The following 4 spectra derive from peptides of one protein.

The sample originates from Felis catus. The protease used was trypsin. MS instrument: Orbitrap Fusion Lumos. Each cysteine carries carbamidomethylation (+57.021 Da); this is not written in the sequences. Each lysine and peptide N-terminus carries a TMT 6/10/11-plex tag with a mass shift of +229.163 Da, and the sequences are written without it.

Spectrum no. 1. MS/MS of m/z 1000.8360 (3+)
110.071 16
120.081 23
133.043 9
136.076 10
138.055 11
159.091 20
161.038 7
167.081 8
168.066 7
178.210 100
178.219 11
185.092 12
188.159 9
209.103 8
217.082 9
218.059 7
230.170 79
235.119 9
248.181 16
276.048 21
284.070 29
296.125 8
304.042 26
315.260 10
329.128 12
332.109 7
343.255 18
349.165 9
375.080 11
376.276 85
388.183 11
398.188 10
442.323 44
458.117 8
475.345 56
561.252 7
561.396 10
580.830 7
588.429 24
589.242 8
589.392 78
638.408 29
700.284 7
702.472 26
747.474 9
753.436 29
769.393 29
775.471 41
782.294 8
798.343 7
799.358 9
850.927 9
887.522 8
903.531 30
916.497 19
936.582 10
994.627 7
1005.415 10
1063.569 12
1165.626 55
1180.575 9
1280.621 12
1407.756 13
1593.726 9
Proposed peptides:
  LVFWQFDLEPSEGCFYDYVK: almost certain, 99%
Fragment matches:
immonium F	120.081
immonium C(cam)	133.043
immonium Y	136.076
immonium W	159.091
PS-H2O internal	167.081
PS internal	185.092
SE internal	217.082
GC internal	218.059
intact tag	230.170
a1	315.260
b1	343.255
y1	376.276
b2	442.323
y2	475.345
a3	561.396
b3	589.392
y3	638.408
a4	747.474
y4	753.436
b4	775.471
b5	903.531
y5	916.497
y6	1063.569
b7	1165.626
y8	1280.621
b9	1407.756

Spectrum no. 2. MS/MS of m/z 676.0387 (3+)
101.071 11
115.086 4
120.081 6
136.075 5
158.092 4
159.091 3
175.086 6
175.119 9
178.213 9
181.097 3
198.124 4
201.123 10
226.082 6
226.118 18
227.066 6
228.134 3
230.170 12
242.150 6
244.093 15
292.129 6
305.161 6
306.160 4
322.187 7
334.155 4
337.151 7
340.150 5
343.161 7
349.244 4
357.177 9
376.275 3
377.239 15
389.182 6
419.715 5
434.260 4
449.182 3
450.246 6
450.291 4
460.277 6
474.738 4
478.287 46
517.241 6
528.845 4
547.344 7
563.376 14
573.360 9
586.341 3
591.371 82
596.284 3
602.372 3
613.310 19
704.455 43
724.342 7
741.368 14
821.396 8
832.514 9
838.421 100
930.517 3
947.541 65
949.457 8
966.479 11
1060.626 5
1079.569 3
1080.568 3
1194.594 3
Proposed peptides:
  FTIIQDLQPQYQFR: almost certain, 99%
Fragment matches:
immonium Q	101.071
immonium F	120.081
immonium Y	136.075
y1-NH3	158.092
y1	175.119
QP-CO internal	198.124
QP internal	226.118
intact tag	230.170
IQ internal	242.150
QD internal	244.093
QY internal	292.129
y2-NH3	305.161
y2	322.187
a1	349.244
IQD internal	357.177
b1	377.239
PQY internal	389.182
y6++	419.715
y3	450.246
a2	450.291
b2-H2O	460.277
b2	478.287
QPQY internal	517.241
a3	563.376
b3-H2O	573.360
b3	591.371
y4-NH3	596.284
y4	613.310
b4	704.455
y5-NH3	724.342
y5	741.368
y6-NH3	821.396
b5	832.514
y6	838.421
b6-NH3	930.517
b6	947.541
y7-NH3	949.457
y7	966.479
b7	1060.626
y8	1079.569
y8 isotope	1080.568
y9	1194.594

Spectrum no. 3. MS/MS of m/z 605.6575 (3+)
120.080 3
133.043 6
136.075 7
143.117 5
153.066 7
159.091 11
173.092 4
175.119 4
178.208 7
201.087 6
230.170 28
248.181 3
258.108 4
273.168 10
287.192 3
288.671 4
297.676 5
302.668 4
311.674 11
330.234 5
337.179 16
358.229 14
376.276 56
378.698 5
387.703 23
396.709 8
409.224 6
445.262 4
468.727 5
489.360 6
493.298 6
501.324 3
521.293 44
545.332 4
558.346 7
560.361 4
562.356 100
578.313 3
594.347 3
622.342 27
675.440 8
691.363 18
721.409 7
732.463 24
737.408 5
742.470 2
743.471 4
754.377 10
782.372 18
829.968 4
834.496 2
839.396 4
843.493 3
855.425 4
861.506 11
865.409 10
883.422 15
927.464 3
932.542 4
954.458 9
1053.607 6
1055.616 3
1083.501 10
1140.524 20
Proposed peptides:
  GAYTCTAEGIWK: almost certain, 99%
Fragment matches:
immonium C(cam)	133.043
immonium Y	136.075
immonium W	159.091
TA internal	173.092
AE internal	201.087
intact tag	230.170
AEG internal	258.108
y2-NH3++	273.168
b1	287.192
a2	330.234
b2	358.229
y1	376.276
a3	493.298
b3	521.293
y2-NH3	545.332
y2	562.356
a4	594.347
b4	622.342
y3	675.440
y4	732.463
a5	754.377
b5	782.372
y5-H2O	843.493
a6	855.425
y5	861.506
b6-H2O	865.409
b6	883.422
y6	932.542
b7	954.458
b8	1083.501
b9	1140.524

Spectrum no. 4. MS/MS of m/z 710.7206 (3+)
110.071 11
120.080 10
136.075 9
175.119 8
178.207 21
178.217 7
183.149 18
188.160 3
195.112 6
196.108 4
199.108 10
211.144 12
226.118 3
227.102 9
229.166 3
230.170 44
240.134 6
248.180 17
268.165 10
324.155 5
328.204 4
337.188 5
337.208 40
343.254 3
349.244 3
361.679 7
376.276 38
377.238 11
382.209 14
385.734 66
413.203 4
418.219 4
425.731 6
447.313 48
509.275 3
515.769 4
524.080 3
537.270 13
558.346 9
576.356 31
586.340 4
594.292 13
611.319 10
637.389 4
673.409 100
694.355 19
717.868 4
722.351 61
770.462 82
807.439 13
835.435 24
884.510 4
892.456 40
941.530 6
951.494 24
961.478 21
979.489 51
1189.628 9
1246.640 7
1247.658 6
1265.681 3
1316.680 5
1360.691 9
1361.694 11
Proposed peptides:
  FCGQLGSPLGNPPEAK: almost certain, 99%
Fragment matches:
immonium F	120.080
PL-CO internal	183.149
PP internal	195.112
PE-CO internal	199.108
PL internal	211.144
PE internal	227.102
intact tag	230.170
PLG internal	268.165
PPE internal	324.155
y4-H2O++	328.204
y4++	337.208
a1	349.244
y1	376.276
b1	377.238
PLGN internal	382.209
y5++	385.734
y2	447.313
a2	509.275
b2	537.270
y3-H2O	558.346
y3	576.356
b3	594.292
y4	673.409
a4	694.355
b4	722.351
y5	770.462
a5	807.439
b5	835.435
y6	884.510
b6	892.456
y7	941.530
a7	951.494
b7-H2O	961.478
b7	979.489
b9	1189.628
b10	1246.640
b11	1360.691
b11 isotope	1361.694

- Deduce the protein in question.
  complement subcomponent C1r (C1R, A0ABI7YST5).

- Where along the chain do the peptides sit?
  LVFWQFDLEPSEGCFYDYVK (104-123), FCGQLGSPLGNPPEAK (134-149), FTIIQDLQPQYQFR (364-377), GAYTCTAEGIWK (471-482).

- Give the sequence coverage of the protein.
  Out of 754 residues, 62; that is 8%.